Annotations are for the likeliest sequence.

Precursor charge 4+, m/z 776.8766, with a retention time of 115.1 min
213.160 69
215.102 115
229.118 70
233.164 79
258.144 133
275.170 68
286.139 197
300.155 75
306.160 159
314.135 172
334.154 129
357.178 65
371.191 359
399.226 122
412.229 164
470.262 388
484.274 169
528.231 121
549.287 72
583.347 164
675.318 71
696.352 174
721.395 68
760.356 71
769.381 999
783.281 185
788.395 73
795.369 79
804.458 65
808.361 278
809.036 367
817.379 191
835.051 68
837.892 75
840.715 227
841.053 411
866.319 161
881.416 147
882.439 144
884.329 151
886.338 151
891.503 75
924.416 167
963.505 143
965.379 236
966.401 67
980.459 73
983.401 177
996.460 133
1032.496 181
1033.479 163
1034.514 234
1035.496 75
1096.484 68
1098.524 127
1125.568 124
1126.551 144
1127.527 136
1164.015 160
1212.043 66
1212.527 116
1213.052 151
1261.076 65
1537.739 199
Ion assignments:
  275.170 y2
  412.229 y3
  549.287 y4
  696.352 y5
  882.439 y6
  1125.568 y8
  1537.739 y12
  769.381 y12++
  1213.052 y21++
  809.036 y21+++
  399.226 b4
  470.262 b5
  583.347 b6
  258.144 y2-NH3
  1035.496 precursor+++
  286.139 VDA internal
  300.155 DAL internal
  314.135 PTD internal
  528.231 PTDVD internal
Best hit: AIVDALPPPCESACTVPTDVDKWFHHQK
Probability correct: 90%
PTMs: none
Elemental formula: C139H210N36O41S2
Intensity explained: 39%
Cleavages seen: 11 of 27
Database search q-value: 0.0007
Source protein: Inorganic pyrophosphatase (PPA1, Q15181)
Location: 261-288
Species: Homo sapiens
Residues whose order the peaks leave open: A1-D4, P8-V16, P17-V20, D21-K22, Q27-K28

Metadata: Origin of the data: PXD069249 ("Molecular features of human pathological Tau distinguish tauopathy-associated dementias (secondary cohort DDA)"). The sample analysed here came from Homo sapiens. Recorded for this sample: material: brain tissue, Brodmann area 39; extract: sarkosyl-insoluble fraction; clinical group: progressive supranuclear palsy. Protease: trypsin. Fragmentation was carried out by HCD, with Q Exactive HF as the instrument.